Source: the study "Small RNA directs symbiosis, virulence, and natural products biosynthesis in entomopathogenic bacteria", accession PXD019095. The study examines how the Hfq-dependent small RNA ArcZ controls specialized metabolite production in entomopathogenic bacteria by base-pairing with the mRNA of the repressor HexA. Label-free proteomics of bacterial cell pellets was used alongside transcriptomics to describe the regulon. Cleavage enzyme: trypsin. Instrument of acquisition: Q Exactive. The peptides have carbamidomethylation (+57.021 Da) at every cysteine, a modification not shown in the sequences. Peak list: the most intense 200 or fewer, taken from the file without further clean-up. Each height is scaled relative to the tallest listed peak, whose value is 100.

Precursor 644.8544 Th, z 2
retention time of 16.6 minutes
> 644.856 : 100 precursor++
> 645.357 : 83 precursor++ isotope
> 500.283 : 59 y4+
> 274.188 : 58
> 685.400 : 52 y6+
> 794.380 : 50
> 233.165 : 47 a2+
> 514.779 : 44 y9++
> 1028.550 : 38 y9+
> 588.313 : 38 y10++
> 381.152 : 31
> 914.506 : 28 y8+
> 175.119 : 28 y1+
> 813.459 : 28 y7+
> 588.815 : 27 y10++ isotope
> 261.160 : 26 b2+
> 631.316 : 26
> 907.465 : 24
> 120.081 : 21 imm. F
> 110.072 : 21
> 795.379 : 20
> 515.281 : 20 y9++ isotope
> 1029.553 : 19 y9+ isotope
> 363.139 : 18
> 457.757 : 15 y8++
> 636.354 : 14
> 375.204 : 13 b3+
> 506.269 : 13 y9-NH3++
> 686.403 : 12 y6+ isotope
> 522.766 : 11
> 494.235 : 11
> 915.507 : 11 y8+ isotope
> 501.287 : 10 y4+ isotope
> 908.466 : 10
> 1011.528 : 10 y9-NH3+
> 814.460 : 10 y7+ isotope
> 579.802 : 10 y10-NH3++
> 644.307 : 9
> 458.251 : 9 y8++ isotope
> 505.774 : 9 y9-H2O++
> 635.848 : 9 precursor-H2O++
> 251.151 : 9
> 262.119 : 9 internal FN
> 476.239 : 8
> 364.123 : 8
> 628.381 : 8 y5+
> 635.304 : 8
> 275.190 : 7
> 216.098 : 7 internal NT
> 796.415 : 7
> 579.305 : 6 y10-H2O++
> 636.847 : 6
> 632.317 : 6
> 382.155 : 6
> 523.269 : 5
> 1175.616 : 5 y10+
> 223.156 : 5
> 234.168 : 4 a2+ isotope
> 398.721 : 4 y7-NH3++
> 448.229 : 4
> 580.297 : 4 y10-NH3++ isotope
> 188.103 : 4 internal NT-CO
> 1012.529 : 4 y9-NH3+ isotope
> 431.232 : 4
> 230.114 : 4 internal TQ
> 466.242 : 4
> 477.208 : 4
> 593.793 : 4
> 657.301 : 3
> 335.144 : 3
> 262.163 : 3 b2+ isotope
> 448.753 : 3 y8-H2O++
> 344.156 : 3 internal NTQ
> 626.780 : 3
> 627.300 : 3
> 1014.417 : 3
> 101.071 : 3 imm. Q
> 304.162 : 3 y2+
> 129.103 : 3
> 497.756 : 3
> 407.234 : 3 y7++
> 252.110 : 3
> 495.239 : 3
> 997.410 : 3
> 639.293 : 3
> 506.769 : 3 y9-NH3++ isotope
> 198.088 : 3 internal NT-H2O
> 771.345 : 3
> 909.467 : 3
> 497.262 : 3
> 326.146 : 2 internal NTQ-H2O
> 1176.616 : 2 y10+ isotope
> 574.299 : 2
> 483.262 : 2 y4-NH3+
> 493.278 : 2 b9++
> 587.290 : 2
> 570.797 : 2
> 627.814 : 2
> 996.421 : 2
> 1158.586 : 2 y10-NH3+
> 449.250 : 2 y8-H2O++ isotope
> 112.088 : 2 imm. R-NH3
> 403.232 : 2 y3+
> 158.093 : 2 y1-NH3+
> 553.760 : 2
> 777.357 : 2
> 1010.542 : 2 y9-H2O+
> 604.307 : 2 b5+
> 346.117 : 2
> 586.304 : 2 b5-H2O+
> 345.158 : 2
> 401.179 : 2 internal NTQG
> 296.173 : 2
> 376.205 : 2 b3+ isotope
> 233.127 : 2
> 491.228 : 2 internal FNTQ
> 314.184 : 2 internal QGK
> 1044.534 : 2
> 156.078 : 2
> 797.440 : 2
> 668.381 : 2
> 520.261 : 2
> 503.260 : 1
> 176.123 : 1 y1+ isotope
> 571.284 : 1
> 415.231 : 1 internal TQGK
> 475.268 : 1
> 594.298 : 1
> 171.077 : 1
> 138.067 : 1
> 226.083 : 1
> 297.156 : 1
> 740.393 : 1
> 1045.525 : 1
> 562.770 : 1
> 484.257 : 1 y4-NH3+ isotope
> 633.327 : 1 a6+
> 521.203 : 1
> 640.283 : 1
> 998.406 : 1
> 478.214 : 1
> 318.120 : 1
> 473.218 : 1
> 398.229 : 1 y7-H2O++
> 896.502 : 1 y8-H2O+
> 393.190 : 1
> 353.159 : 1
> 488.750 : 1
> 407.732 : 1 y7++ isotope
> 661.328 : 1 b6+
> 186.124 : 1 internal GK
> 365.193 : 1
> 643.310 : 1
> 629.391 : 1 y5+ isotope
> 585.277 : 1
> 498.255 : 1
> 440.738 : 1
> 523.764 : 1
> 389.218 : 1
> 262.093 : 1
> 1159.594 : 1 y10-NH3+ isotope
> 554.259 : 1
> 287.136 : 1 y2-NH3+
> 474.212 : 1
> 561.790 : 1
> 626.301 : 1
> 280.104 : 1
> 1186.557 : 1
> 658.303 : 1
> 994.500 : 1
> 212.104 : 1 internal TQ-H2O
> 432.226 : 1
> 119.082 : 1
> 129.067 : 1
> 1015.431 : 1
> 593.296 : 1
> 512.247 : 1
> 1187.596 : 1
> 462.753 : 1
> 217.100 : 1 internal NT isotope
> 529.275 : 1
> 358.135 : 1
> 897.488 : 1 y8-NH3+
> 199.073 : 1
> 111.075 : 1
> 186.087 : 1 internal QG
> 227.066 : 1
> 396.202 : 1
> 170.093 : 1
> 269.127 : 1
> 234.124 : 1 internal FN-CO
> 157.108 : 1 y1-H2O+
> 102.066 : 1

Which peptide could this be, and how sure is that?
IFNTQGKPVER
Assignment confidence: high, 99%
Looks chimeric with: ENHLYGANDVR, 2+, precursor 644.31. Ions: y2+ 274.188, b3+ 381.152, y3+ 389.218, b4+ 494.235, y4+ 503.260, y5+ 574.299, y6+ 631.316, b5+ 657.301, y7+ 794.380, y8+ 907.465, b9+ 1014.417, y9+ 1044.534